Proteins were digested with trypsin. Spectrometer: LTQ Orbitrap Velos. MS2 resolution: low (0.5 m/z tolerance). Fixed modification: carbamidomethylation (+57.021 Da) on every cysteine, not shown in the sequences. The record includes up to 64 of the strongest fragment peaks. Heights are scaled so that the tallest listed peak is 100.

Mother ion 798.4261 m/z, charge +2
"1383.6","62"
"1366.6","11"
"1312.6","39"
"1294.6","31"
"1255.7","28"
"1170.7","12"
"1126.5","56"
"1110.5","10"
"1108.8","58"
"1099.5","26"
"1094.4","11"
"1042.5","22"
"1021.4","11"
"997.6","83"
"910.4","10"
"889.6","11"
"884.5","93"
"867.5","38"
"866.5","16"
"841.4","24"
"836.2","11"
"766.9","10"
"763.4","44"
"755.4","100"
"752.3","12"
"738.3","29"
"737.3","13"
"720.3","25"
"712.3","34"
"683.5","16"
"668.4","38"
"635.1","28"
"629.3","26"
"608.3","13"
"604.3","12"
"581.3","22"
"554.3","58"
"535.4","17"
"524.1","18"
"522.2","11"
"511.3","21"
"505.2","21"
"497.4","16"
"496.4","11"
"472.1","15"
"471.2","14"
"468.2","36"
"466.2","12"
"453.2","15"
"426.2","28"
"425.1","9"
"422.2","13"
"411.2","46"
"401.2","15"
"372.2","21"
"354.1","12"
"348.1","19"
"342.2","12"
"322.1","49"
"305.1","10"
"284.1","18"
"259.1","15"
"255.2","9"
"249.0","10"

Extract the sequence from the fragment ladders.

Precursor neutral mass is 1594.838 Da (m/z 798.4261, charge state 2+).

y series | from C-terminus | start H2O + H+ (19.018):
y? 497.4: +478.4 = an unassigned stretch
y? 554.3: +56.9 = G
y? 668.4: +114.1 = N
y? 755.4: +87.0 = S
y? 884.5: +129.1 = E
y? 997.6: +113.1 = L/I
y? 1126.5: +128.9 = E
y? 1255.7: +129.2 = E
y? 1312.6: +56.9 = G
y? 1383.6: +71.0 = A
Last y -> MH+ (whole peptide): 212.2 = possibly D + P, or L/I + V (order not shown)

Starting from a proton (1.007), the b series reads from the N-terminus:
b? 284.1: +283.1 = possibly P + W (order not shown)
b? 712.3: +428.2 = an unassigned stretch
b? 841.4: +129.1 = E
b? 1042.5: +201.1 = possibly N + S (order not shown)
b? 1099.5: +57.0 = G
From the last b ion to the whole peptide (MH+, less water): 478.3 = an unassigned stretch

That gives [212.2 Da]AGEELESNG[478.4 Da]; these steps do not settle the rest. Mass does not tell L from I, so L stands for either.

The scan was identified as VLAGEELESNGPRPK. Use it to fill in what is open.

The gap of 212.2 is VL, calculated 212.152.
The gap of 478.4 is PRPK, calculated 478.302.
Total: 1594.831 Da calculated, 1594.838 Da from the precursor.

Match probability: 0.99
Identified fragments: 497.4: y4, 554.3: y5, 668.4: y6, 755.4: y7, 884.5: y8, 997.6: y9, 1126.5: y10, 1255.7: y11, 1312.6: y12, 1383.6: y13, 284.1: b3, 712.3: b7, 841.4: b8, 1042.5: b10, 1099.5: b11, 1366.6: y13-NH3, 581.3: b6-H2O, 910.4: b9-H2O